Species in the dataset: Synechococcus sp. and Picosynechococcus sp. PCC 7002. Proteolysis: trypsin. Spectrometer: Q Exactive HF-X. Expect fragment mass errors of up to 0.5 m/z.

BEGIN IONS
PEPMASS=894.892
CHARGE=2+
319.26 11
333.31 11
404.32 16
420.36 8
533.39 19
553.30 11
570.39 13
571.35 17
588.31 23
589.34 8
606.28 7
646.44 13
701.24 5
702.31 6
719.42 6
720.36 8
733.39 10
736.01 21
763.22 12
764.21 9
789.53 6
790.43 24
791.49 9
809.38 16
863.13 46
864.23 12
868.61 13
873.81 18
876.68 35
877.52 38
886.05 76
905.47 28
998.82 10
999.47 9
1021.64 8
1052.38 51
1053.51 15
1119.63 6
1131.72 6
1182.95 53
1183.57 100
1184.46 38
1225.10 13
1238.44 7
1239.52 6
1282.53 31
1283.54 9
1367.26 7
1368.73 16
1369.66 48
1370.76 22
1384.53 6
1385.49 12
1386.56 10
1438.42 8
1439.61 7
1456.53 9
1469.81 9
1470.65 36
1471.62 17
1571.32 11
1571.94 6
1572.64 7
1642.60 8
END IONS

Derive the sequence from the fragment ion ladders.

Precursor: m/z 894.892; charge: 2+; neutral mass: 1787.769 Da.

Reading from the C-terminal end, the y series starts at water plus a proton (19.018):
y(n) 333.31: +314.29 = a gap consistent with K/Q + W
y(n) 404.32: +71.01 = A
y(n) 533.39: +129.07 = E
y(n) 646.44: +113.05 = L/I
y(n) 733.39: +86.95 = S
y(n) 790.43: +57.04 = G
y(n) 905.47: +115.04 = D
y(n) 1052.38: +146.91 = a mass that would fit F, or M(+15.99)
y(n) 1183.57: +131.19 = M
y(n) 1282.53: +98.96 = V
y(n) 1369.66: +87.13 = S
y(n) 1470.65: +100.99 = T
Remainder from the last y ion to MH+: 318.13 = a gap that this step does not resolve

b ladder, read from the N-terminal end, beginning with a proton (1.007):
b(n) 319.26: +318.25 = a gap that this step does not resolve
b(n) 420.36: +101.10 = T
b(n) 606.28: +185.92 = a gap consistent with W, or A + D, or E + G, or S + V
b(n) 999.47: +393.19 = a gap that this step does not resolve
b(n) 1385.49: +386.02 = a gap that this step does not resolve
b(n) 1456.53: +71.04 = A
b(n) 1642.60: +186.07 = a gap consistent with W, or A + D, or E + G, or S + V
(MH+ - H2O) less the final b ion: 128.17 = K/Q

These steps get as far as <318.25>TSVM<146.91>DGSLEA<186.07>(K/Q), leaving the gaps open. Each L may be isoleucine.

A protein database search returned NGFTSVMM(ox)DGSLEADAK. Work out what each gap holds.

NGF weighs 318.133, for the gap of 318.25.
M(ox) weighs 147.035, for the gap of 146.91.
DA weighs 186.064, for the gap of 186.07.
The peptide's calculated mass is 1787.771 Da.

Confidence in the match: almost certain, 99%
Peak annotations:
ion	m/z
b(3)	319.26
y(3)	333.31
y(4)	404.32
b(4)	420.36
y(5)	533.39
b(6)-H2O	588.31
b(6)	606.28
y(6)	646.44
b(7)-H2O	719.42
b(7)-NH3	720.36
y(7)	733.39
y(14)(2+)	736.01
y(8)	790.43
y(8) M+1	791.49
y(15)(2+)	809.38
precursor-H2O(2+)	886.05
y(9)	905.47
b(9)	999.47
y(10)	1052.38
y(10) M+1	1053.51
y(11)	1183.57
y(11) M+1	1184.46
b(12)-H2O	1238.44
y(12)	1282.53
y(12) M+1	1283.54
y(13)	1369.66
y(13) M+1	1370.76
b(13)	1385.49
b(13) M+1	1386.56
b(14)	1456.53
y(14)	1470.65
y(14) M+1	1471.62
b(16)	1642.60